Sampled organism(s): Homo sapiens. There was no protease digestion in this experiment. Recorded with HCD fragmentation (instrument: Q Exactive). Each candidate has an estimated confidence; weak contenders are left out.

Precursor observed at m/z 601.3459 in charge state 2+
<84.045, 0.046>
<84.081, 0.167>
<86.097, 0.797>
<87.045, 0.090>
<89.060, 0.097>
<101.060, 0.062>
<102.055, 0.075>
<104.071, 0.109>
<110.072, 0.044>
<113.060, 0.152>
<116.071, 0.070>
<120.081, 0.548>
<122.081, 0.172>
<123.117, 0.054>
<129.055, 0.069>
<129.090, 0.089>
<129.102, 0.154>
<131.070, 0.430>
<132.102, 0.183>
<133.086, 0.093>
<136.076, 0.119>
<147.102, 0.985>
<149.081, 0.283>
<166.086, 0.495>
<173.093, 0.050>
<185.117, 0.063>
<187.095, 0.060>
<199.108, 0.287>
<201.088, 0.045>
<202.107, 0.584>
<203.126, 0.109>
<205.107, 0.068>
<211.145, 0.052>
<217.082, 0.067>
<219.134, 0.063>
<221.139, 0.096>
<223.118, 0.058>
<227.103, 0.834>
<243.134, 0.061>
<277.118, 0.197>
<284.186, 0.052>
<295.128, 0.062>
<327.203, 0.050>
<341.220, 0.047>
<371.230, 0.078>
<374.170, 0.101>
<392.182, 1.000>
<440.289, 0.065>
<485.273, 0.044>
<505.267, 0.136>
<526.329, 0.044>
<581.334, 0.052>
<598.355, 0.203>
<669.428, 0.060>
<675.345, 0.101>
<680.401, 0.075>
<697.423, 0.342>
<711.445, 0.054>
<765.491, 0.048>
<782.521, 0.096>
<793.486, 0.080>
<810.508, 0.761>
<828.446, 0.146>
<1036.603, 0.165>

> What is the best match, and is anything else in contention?
KELNIVLPEF
Confidence: 0.99

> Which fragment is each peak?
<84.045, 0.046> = imm E-H2O
<84.081, 0.167> = imm K-NH3
<86.097, 0.797> = imm L/I
<87.045, 0.090> = n/a
<89.060, 0.097> = n/a
<101.060, 0.062> = n/a
<102.055, 0.075> = imm E
<104.071, 0.109> = n/a
<110.072, 0.044> = n/a
<113.060, 0.152> = n/a
<116.071, 0.070> = n/a
<120.081, 0.548> = imm F
<122.081, 0.172> = n/a
<123.117, 0.054> = n/a
<129.055, 0.069> = n/a
<129.090, 0.089> = n/a
<129.102, 0.154> = n/a
<131.070, 0.430> = n/a
<132.102, 0.183> = n/a
<133.086, 0.093> = n/a
<136.076, 0.119> = n/a
<147.102, 0.985> = n/a
<149.081, 0.283> = n/a
<166.086, 0.495> = y1
<173.093, 0.050> = n/a
<185.117, 0.063> = n/a
<187.095, 0.060> = n/a
<199.108, 0.287> = internal PE-CO
<201.088, 0.045> = n/a
<202.107, 0.584> = n/a
<203.126, 0.109> = n/a
<205.107, 0.068> = n/a
<211.145, 0.052> = internal LP
<217.082, 0.067> = n/a
<219.134, 0.063> = n/a
<221.139, 0.096> = n/a
<223.118, 0.058> = n/a
<227.103, 0.834> = internal PE
<243.134, 0.061> = internal EL
<277.118, 0.197> = y2-H2O
<284.186, 0.052> = n/a
<295.128, 0.062> = y2
<327.203, 0.050> = internal NIV
<341.220, 0.047> = internal LNI
<371.230, 0.078> = b3
<374.170, 0.101> = y3-H2O
<392.182, 1.000> = y3
<440.289, 0.065> = internal LNIV
<485.273, 0.044> = b4
<505.267, 0.136> = y4
<526.329, 0.044> = n/a
<581.334, 0.052> = b5-NH3
<598.355, 0.203> = b5
<669.428, 0.060> = a6
<675.345, 0.101> = n/a
<680.401, 0.075> = b6-NH3
<697.423, 0.342> = b6
<711.445, 0.054> = n/a
<765.491, 0.048> = n/a
<782.521, 0.096> = n/a
<793.486, 0.080> = b7-NH3
<810.508, 0.761> = b7
<828.446, 0.146> = n/a
<1036.603, 0.165> = b9